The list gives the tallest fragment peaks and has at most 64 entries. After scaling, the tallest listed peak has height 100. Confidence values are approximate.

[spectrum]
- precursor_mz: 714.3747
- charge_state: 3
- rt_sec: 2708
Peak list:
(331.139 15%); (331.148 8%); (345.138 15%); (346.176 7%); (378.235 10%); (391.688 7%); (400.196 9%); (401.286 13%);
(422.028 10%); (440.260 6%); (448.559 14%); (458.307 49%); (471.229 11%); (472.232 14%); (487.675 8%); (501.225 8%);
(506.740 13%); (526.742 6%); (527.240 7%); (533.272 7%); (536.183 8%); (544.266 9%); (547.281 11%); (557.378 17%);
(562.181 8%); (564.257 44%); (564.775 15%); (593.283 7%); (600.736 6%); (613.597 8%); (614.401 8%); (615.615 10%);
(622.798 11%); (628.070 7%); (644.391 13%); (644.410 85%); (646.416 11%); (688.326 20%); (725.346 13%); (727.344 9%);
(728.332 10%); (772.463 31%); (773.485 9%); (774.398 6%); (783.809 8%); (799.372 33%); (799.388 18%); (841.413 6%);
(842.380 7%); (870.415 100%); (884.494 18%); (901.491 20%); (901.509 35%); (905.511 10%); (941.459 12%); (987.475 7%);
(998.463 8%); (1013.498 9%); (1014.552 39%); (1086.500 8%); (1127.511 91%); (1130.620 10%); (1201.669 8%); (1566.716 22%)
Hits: {"MRPDVEAAAADIEQSVGLLR": "near certain"}
Mods: none
Chemical formula: C90H153N27O31S
Matched intensity: 56%
Protein: Peptide chain release factor 2 (prfB, A0A290MPV4)
Residues whose order the peaks leave open: M1-E6, L18-R20
Fragment assignments: {"345.138": "int(EQS)", "400.196": "b7^2+", "401.286": "y3", "458.307": "y4", "471.229": "b9^2+", "506.740": "b10^2+", "557.378": "y5", "564.257": "b11^2+", "644.410": "y6", "728.332": "b6", "772.463": "y7", "799.372": "b7", "870.415": "b8", "884.494": "y8-NH3", "901.509": "y8", "941.459": "b9", "1127.511": "b11", "1566.716": "b15-H2O"}

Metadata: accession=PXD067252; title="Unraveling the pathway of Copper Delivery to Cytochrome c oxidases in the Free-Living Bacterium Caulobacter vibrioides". The sample was prepared from Caulobacter vibrioides NA1000. Sample details: strain: NA1000; material: whole cells. Digestion was done with trypsin. Mass spectrometer used: timsTOF Pro.